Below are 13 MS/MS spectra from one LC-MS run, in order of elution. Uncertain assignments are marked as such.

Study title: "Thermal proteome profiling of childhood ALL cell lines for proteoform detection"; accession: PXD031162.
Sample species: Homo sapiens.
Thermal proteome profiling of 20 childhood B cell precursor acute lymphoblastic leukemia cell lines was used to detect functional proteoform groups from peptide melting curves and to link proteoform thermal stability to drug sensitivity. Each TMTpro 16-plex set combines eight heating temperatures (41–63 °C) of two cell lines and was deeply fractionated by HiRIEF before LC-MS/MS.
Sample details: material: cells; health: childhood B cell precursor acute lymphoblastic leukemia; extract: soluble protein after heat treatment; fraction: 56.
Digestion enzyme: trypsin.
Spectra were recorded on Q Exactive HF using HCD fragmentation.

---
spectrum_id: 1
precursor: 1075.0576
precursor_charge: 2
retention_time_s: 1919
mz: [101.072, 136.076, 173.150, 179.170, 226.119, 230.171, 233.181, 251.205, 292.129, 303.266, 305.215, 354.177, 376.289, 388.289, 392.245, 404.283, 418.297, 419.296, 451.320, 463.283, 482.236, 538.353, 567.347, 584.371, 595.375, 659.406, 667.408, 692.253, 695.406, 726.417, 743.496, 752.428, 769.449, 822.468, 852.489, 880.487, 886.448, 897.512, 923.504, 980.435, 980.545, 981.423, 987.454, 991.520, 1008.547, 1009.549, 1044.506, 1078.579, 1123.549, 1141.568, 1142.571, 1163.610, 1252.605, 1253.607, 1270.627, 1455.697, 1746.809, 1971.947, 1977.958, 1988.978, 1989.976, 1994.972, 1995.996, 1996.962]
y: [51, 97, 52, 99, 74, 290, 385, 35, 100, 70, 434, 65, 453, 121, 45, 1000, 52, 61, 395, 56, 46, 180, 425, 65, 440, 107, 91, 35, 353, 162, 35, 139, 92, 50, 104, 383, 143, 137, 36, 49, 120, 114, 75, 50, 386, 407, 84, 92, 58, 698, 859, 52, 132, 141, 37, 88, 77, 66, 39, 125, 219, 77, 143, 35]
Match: [TMTpro]-VYQGQQPGTC[Carbamidomethyl]MGSK[TMTpro] - firm, 99%
Ions assigned: 101.072 imm(Q) | 136.076 imm(Y) | 226.119 internal QP | 292.129 internal YQ | 305.215 intact tag | 354.177 internal QQP | 376.289 a1 | 404.283 b1 | 451.320 y1 | 538.353 y2 | 567.347 b2 | 595.375 y3 | 667.408 a3 | 695.406 b3 | 726.417 y4 | 752.428 b4 | 852.489 a5 | 880.487 b5 | 886.448 y5 | 980.545 a6 | 991.520 b6-NH3 | 1008.547 b6 | 1009.549 b6 iso1 | 1044.506 y7 | 1123.549 y8-H2O | 1141.568 y8 | 1142.571 y8 iso1 | 1252.605 y9-NH3 | 1253.607 y9-NH3 iso1

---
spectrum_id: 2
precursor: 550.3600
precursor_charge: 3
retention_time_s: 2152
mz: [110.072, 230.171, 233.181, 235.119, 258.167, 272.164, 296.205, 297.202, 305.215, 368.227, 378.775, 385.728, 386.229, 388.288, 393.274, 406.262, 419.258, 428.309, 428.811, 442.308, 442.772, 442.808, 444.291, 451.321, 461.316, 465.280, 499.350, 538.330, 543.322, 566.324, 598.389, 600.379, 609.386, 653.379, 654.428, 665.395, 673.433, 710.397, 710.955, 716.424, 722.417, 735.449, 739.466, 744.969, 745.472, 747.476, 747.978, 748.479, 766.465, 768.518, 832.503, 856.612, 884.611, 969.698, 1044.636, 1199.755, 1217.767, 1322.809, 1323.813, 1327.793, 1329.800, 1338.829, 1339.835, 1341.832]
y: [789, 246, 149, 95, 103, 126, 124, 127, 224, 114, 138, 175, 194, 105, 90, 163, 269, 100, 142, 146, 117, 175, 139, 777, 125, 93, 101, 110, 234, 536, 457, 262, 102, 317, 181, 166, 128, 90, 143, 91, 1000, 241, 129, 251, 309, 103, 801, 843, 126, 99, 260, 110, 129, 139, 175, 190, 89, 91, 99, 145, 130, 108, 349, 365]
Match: [TMTpro]-RPIIVISDK[TMTpro] - good, 90%
Ions assigned: 305.215 intact tag | 442.308 b5^2+ | 451.321 y1 | 461.316 b1 | 653.379 y3 | 654.428 b3-NH3 | 766.465 y4
Probable second peptide in the scan: [TMTpro]-NFVGPPHFK[TMTpro], charge 3, m/z 550.99; its peaks: 566.324 b2 | 598.389 y2 | 665.395 b3 | 722.417 b4 | 735.449 y3 | 832.503 y4

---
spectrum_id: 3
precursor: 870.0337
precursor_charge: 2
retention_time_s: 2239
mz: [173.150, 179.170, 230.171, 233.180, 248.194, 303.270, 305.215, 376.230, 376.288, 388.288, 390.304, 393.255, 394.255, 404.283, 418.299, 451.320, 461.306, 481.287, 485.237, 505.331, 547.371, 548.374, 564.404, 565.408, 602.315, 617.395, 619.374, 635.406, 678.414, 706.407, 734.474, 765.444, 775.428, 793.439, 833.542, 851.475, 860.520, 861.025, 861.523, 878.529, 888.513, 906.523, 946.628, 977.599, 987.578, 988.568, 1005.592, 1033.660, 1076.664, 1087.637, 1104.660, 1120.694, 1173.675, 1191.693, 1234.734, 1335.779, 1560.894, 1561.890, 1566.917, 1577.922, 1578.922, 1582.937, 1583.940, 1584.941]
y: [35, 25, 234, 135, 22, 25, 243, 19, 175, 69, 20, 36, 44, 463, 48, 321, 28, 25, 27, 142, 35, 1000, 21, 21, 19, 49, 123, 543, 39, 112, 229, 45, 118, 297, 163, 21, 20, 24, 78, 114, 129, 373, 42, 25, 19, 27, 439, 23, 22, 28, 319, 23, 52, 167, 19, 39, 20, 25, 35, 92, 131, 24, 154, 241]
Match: [TMTpro]-VTNSSIVVSPK[TMTpro] - firm, 99%
Ions assigned: 305.215 intact tag | 376.288 a1 | 404.283 b1 | 451.320 y1 | 505.331 b2 | 548.374 y2 | 617.395 y3-H2O | 619.374 b3 | 635.406 y3 | 678.414 a4 | 706.407 b4 | 734.474 y4 | 765.444 a5 | 775.428 b5-H2O | 793.439 b5 | 833.542 y5 | 861.025 p-H2O^2+ | 861.523 p-NH3^2+ | 878.529 a6 | 888.513 b6-H2O | 906.523 b6 | 946.628 y6 | 977.599 a7 | 987.578 b7-H2O | 988.568 b7-NH3 | 1005.592 b7 | 1033.660 y7 | 1076.664 a8 | 1087.637 b8-NH3 | 1104.660 b8 | 1120.694 y8 | 1173.675 b9-H2O | 1191.693 b9 | 1234.734 y9 | 1335.779 y10

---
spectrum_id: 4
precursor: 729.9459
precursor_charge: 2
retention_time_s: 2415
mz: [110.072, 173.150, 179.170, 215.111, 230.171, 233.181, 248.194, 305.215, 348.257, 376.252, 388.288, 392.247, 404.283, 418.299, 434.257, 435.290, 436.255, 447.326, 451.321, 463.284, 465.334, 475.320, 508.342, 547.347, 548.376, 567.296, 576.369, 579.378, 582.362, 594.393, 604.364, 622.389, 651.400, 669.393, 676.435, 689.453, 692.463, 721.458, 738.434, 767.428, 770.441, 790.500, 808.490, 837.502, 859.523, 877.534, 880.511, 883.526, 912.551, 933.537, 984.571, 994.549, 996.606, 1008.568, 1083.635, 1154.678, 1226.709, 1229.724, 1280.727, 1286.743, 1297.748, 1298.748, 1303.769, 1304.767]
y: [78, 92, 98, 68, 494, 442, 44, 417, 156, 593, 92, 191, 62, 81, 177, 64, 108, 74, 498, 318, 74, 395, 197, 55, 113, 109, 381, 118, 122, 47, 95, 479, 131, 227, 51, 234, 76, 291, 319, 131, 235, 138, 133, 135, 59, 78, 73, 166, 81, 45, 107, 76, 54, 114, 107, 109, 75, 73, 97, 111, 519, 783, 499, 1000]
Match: [TMTpro]-SAILTSMK[TMTpro] - firm, 99%
Ions assigned: 305.215 intact tag | 392.247 b1 | 435.290 a2 | 451.321 y1 | 463.284 b2 | 548.376 a3 | 576.369 b3 | 582.362 y2 | 669.393 y3 | 689.453 b4 | 770.441 y4 | 790.500 b5 | 859.523 b6-H2O | 877.534 b6 | 883.526 y5 | 996.606 y6 | 1008.568 b7

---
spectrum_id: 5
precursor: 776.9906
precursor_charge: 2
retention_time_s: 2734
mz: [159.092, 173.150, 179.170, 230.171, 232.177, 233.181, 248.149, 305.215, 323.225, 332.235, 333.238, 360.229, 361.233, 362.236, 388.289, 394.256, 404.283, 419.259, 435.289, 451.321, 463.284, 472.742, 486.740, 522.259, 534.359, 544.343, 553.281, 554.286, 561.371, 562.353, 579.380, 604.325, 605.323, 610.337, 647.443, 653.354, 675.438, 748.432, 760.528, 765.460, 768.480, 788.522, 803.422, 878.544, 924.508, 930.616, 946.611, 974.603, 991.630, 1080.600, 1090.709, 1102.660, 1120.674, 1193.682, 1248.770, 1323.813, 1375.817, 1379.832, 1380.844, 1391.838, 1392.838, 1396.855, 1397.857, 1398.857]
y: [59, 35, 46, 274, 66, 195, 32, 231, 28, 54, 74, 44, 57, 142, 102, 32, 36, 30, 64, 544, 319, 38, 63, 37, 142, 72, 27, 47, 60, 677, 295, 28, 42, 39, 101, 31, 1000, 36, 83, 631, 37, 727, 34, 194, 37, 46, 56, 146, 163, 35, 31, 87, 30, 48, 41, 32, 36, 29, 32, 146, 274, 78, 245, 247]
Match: [TMTpro]-GTVLIWQK[TMTpro] - firm, 99%
Ions assigned: 159.092 imm(W) | 305.215 intact tag | 362.236 b1 | 435.289 a2 | 451.321 y1 | 463.284 b2 | 534.359 a3 | 544.343 b3-H2O | 561.371 y2-H2O | 562.353 b3 | 579.380 y2 | 647.443 a4 | 675.438 b4 | 748.432 y3-NH3 | 760.528 a5 | 765.460 y3 | 768.480 p-NH3^2+ | 788.522 b5 | 878.544 y4 | 946.611 a6 | 974.603 b6 | 991.630 y5 | 1102.660 b7

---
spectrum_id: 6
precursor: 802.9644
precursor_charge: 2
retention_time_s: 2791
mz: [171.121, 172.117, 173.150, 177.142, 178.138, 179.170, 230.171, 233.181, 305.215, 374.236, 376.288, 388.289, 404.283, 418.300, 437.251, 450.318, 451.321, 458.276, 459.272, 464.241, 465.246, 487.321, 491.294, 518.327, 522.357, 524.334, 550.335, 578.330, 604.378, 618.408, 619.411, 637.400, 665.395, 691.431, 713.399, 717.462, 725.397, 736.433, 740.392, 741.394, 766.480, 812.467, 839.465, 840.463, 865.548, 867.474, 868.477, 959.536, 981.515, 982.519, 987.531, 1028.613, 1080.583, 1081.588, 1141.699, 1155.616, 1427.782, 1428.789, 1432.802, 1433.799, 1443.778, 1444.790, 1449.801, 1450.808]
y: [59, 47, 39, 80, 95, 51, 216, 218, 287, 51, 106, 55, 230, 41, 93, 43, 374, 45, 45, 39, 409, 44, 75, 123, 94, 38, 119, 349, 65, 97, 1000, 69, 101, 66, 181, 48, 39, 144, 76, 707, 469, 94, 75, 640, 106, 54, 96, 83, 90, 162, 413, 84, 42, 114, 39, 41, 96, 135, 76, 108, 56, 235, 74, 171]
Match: [TMTpro]-WLLYNC[Carbamidomethyl]K[TMTpro] - fair, 70%; [TMTpro]-VNFAM[Oxidation]NVGK[TMTpro] selected as M+1 - speculative, 10%
Ions assigned under the best match: 305.215 intact tag | 451.321 y1 | 491.294 b1 | 604.378 b2 | 717.462 b3 | 725.397 y3

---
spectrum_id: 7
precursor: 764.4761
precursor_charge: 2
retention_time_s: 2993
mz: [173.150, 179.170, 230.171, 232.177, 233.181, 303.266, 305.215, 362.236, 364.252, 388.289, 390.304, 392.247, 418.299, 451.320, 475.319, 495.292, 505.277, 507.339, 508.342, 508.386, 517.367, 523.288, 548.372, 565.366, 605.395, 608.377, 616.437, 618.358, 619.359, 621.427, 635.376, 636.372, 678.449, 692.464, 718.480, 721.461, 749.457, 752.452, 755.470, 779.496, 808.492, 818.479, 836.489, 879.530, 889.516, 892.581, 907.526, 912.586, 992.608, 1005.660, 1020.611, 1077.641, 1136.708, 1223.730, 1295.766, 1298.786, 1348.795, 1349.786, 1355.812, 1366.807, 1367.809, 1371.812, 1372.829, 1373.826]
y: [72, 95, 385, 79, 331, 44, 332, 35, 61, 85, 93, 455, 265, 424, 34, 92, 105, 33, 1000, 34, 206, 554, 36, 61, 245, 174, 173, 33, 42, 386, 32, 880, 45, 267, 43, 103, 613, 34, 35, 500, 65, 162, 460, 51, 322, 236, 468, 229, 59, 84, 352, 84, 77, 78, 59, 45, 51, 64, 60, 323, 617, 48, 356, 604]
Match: [TMTpro]-SMLLSAIGK[TMTpro] - firm, 99%
Ions assigned: 305.215 intact tag | 364.252 a1 | 392.247 b1 | 451.320 y1 | 495.292 a2 | 505.277 b2-H2O | 508.342 y2 | 523.288 b2 | 608.377 a3 | 618.358 b3-H2O | 621.427 y3 | 636.372 b3 | 692.464 y4 | 721.461 a4 | 749.457 b4 | 755.470 p-H2O^2+ | 779.496 y5 | 808.492 a5 | 818.479 b5-H2O | 836.489 b5 | 879.530 a6 | 889.516 b6-H2O | 892.581 y6 | 907.526 b6 | 1005.660 y7 | 1020.611 b7 | 1077.641 b8 | 1136.708 y8

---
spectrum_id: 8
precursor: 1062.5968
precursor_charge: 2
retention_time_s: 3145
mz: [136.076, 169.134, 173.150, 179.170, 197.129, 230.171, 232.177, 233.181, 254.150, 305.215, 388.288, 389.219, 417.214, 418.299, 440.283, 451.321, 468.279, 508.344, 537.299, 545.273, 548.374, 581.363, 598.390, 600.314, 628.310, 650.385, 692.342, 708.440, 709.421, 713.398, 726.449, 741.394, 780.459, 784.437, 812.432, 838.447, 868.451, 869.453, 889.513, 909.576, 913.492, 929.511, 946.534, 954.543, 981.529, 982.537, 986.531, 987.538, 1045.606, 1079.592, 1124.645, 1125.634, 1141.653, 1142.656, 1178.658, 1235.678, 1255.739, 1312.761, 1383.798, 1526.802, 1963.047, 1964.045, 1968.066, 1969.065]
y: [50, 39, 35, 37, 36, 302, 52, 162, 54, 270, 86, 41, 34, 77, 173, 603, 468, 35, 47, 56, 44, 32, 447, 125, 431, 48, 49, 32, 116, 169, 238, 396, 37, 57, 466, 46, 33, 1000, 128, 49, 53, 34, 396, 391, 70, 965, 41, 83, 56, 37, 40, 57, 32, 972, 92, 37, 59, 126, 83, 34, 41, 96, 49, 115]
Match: [TMTpro]-YC[Carbamidomethyl]LAGLPVGYQFK[TMTpro] - firm, 99%
Ions assigned: 136.076 imm(Y) | 169.134 internal PV-CO | 197.129 internal PV | 254.150 internal PVG | 305.215 intact tag | 417.214 internal PVGY | 440.283 a1 | 451.321 y1 | 468.279 b1 | 545.273 internal PVGYQ | 581.363 y2-NH3 | 598.390 y2 | 600.314 a2 | 628.310 b2 | 692.342 internal PVGYQF | 708.440 y3-H2O | 709.421 y3-NH3 | 713.398 a3 | 726.449 y3 | 741.394 b3 | 784.437 a4 | 812.432 b4 | 869.453 b5 | 889.513 y4 | 929.511 y5-NH3 | 946.534 y5 | 954.543 a6 | 982.537 b6 | 1045.606 y6 | 1079.592 b7 | 1125.634 y7-NH3 | 1142.656 y7 | 1178.658 b8 | 1235.678 b9 | 1255.739 y8 | 1312.761 y9 | 1383.798 y10 | 1526.802 b11

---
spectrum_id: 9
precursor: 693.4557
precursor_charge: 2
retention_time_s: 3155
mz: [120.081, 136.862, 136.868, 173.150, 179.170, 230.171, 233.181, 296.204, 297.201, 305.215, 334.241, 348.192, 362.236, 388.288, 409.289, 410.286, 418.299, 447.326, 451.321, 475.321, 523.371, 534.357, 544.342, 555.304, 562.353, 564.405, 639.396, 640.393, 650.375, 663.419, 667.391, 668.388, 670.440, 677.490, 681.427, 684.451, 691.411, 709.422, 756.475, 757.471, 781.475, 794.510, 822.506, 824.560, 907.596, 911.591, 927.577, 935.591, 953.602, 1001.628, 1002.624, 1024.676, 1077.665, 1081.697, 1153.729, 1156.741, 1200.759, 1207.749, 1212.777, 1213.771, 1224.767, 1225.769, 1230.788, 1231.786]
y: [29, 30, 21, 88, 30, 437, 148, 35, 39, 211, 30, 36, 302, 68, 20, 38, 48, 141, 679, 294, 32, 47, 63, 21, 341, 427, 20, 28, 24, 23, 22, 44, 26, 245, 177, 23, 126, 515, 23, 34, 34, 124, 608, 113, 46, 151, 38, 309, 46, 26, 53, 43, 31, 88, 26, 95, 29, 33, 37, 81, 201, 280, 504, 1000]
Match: [TMTpro]-GLSFLLK[TMTpro] - tentative, 50%; [TMTpro]-GISFIIK[TMTpro] - tentative, 50%
Ions assigned under the best match: 120.081 imm(F) | 305.215 intact tag | 334.241 a1 | 348.192 internal LSF | 362.236 b1 | 447.326 a2 | 451.321 y1 | 475.321 b2 | 534.357 a3 | 544.342 b3-H2O | 562.353 b3 | 564.405 y2 | 677.490 y3 | 681.427 a4 | 684.451 p-H2O^2+ | 691.411 b4-H2O | 709.422 b4 | 794.510 a5 | 822.506 b5 | 824.560 y4 | 907.596 a6 | 911.591 y5 | 935.591 b6 | 1024.676 y6

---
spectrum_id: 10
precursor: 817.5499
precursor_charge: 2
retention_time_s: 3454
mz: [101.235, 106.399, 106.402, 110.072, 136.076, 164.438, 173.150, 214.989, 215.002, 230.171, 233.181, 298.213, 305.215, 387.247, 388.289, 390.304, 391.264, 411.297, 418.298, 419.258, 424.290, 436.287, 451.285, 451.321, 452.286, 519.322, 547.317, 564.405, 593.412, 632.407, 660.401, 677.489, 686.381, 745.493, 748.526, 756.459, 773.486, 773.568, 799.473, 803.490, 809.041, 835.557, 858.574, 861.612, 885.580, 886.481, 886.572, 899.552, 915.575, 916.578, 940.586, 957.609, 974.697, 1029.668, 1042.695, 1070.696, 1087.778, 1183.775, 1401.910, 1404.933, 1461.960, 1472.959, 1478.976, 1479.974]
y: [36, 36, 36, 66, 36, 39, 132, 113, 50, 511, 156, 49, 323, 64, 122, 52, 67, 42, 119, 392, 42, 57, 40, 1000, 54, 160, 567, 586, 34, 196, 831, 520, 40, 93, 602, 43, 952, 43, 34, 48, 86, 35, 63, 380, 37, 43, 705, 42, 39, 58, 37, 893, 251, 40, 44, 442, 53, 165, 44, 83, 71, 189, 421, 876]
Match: [TMTpro]-NQLLLALLK[TMTpro] - firm, 99%
Ions assigned: 298.213 internal LLA | 305.215 intact tag | 391.264 a1 | 411.297 internal LLLA | 419.258 b1 | 451.321 y1 | 519.322 a2 | 547.317 b2 | 564.405 y2 | 632.407 a3 | 660.401 b3 | 677.489 y3 | 745.493 a4 | 748.526 y4 | 756.459 b4-NH3 | 773.486 b4 | 809.041 p-NH3^2+ | 858.574 a5 | 861.612 y5 | 886.572 b5 | 940.586 b6-NH3 | 957.609 b6 | 974.697 y6 | 1042.695 a7 | 1070.696 b7 | 1087.778 y7 | 1183.775 b8

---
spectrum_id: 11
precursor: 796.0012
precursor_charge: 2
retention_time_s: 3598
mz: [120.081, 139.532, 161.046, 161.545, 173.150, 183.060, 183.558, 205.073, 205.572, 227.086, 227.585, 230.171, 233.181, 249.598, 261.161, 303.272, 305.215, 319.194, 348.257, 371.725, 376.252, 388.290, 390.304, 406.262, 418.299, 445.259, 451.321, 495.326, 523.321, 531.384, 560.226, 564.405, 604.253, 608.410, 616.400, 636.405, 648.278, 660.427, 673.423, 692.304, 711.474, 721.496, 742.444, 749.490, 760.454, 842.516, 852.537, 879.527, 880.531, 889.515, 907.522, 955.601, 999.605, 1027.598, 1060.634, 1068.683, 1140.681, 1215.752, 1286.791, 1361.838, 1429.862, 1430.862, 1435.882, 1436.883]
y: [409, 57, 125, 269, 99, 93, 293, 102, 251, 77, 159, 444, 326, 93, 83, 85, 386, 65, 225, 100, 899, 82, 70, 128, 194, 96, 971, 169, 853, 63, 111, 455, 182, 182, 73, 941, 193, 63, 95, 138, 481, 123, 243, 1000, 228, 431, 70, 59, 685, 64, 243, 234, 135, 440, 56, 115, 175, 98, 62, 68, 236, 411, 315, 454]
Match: [TMTpro]-AFLLMFIK[TMTpro] - firm, 99%
Ions assigned: 120.081 imm(F) | 261.161 internal FL | 305.215 intact tag | 348.257 a1 | 376.252 b1 | 451.321 y1 | 495.326 a2 | 523.321 b2 | 564.405 y2 | 608.410 a3 | 636.405 b3 | 711.474 y3 | 721.496 a4 | 749.490 b4 | 842.516 y4 | 852.537 a5 | 880.531 b5 | 955.601 y5 | 999.605 a6 | 1027.598 b6 | 1068.683 y6 | 1140.681 b7 | 1215.752 y7

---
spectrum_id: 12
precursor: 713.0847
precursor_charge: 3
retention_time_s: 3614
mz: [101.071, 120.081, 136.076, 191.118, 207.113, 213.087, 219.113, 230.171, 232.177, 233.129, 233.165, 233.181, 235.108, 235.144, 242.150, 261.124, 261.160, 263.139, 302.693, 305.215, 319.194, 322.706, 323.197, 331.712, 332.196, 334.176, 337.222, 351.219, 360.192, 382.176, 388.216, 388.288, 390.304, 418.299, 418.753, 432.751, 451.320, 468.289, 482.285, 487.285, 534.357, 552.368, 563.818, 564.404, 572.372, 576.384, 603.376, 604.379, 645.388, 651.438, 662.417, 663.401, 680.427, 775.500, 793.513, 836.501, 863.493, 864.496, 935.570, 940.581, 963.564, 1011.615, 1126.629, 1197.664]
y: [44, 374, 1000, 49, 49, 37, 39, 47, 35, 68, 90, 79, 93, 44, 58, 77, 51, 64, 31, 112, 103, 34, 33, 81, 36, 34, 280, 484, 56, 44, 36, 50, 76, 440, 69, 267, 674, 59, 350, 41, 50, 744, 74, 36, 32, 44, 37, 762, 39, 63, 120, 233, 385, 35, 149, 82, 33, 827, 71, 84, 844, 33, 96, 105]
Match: [TMTpro]-IWPYVYAFLQTK[TMTpro] - firm, 99%
Ions assigned: 101.071 imm(Q) | 120.081 imm(F) | 136.076 imm(Y) | 191.118 internal AF-CO | 207.113 internal YA-CO | 219.113 internal AF | 233.129 internal PY-CO | 233.165 internal FL-CO | 235.108 internal YA | 235.144 internal YV-CO | 242.150 internal LQ | 261.124 internal PY | 261.160 internal FL | 263.139 internal YV | 305.215 intact tag | 331.712 y3-H2O^2+ | 332.196 internal AFL | 334.176 internal VYA | 360.192 internal PYV | 382.176 internal YAF | 390.304 a1 | 418.299 b1 | 451.320 y1 | 534.357 y2-H2O | 552.368 y2 | 576.384 a2 | 604.379 b2 | 662.417 y3-H2O | 663.401 y3-NH3 | 680.427 y3 | 775.500 y4-H2O | 793.513 y4 | 836.501 a4 | 864.496 b4 | 935.570 a5 | 940.581 y5 | 963.564 b5 | 1011.615 y6 | 1126.629 b6 | 1197.664 b7

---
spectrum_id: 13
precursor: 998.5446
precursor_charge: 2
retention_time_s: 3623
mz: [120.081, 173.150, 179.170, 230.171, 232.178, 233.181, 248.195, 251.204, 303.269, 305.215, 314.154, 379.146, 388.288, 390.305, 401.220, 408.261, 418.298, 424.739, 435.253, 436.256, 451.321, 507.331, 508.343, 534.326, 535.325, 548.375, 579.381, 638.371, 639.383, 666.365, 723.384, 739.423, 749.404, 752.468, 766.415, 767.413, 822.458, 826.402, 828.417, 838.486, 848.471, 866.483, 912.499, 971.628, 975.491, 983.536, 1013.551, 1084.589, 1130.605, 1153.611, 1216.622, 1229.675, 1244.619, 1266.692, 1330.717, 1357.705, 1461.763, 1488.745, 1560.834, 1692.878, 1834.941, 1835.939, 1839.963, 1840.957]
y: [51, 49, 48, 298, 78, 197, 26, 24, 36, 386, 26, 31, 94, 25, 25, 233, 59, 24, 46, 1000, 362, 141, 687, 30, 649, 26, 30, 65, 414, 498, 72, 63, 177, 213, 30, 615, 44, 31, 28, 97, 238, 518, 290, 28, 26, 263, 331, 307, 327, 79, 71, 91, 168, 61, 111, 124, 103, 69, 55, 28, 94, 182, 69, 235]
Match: [TMTpro]-MVMTVFAC[Carbamidomethyl]LMGK[TMTpro] - firm, 99%
Ions assigned: 120.081 imm(F) | 305.215 intact tag | 379.146 internal FAC[Carbamidomethyl] | 408.261 a1 | 436.256 b1 | 451.321 y1 | 507.331 a2 | 508.343 y2 | 535.325 b2 | 638.371 a3 | 639.383 y3 | 666.365 b3 | 739.423 a4 | 749.404 b4-H2O | 752.468 y4 | 767.413 b4 | 838.486 a5 | 848.471 b5-H2O | 866.483 b5 | 912.499 y5 | 983.536 y6 | 1013.551 b6 | 1084.589 b7 | 1130.605 y7 | 1216.622 a8 | 1229.675 y8 | 1244.619 b8 | 1330.717 y9 | 1357.705 b9 | 1461.763 y10 | 1488.745 b10 | 1560.834 y11